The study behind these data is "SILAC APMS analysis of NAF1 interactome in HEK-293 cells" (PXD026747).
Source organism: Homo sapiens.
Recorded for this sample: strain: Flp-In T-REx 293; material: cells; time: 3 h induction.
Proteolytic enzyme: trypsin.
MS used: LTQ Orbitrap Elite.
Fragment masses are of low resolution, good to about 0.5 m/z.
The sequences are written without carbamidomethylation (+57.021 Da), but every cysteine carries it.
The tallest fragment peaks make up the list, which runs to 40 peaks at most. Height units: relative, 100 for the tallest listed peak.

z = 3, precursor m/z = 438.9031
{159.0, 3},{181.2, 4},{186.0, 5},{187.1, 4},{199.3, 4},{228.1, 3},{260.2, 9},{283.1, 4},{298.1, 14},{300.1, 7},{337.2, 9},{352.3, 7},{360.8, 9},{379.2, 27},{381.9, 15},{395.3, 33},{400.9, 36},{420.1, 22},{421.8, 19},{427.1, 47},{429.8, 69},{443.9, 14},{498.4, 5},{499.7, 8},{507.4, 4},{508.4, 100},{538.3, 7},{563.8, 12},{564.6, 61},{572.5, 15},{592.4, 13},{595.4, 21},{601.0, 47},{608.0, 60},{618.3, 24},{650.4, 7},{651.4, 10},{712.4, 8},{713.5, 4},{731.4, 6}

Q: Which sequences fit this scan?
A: GGGQEER(+6)PFVAR(+6) - secure

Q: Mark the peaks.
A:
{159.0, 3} [none],{181.2, 4} [y1],{186.0, 5} [none],{187.1, 4} [none],{199.3, 4} [none],{228.1, 3} [none],{260.2, 9} [none],{283.1, 4} [b4-NH3],{298.1, 14} [y5²⁺],{300.1, 7} [b4],{337.2, 9} [none],{352.3, 7} [none],{360.8, 9} [b7²⁺],{379.2, 27} [y6²⁺],{381.9, 15} [y9³⁺],{395.3, 33} [none],{400.9, 36} [none],{420.1, 22} [y11³⁺],{421.8, 19} [none],{427.1, 47} [none],{429.8, 69} [none],{443.9, 14} [y7²⁺],{498.4, 5} [y4],{499.7, 8} [none],{507.4, 4} [none],{508.4, 100} [y8²⁺],{538.3, 7} [none],{563.8, 12} [none],{564.6, 61} [none],{572.5, 15} [y9²⁺],{592.4, 13} [none],{595.4, 21} [y5],{601.0, 47} [y10²⁺],{608.0, 60} [none],{618.3, 24} [none],{650.4, 7} [none],{651.4, 10} [none],{712.4, 8} [none],{713.5, 4} [none],{731.4, 6} [none]

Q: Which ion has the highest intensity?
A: m/z 508.4 is y8²⁺: the last 8 residues (EERPFVAR), charge 2+.

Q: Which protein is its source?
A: Ketosamine-3-kinase (FN3KRP, Q9HA64), residues 131 to 142.

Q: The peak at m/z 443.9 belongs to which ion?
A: m/z 443.9, ion y7²⁺, the last 7 residues (ERPFVAR), charge 2+.

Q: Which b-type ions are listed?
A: b4 and b7.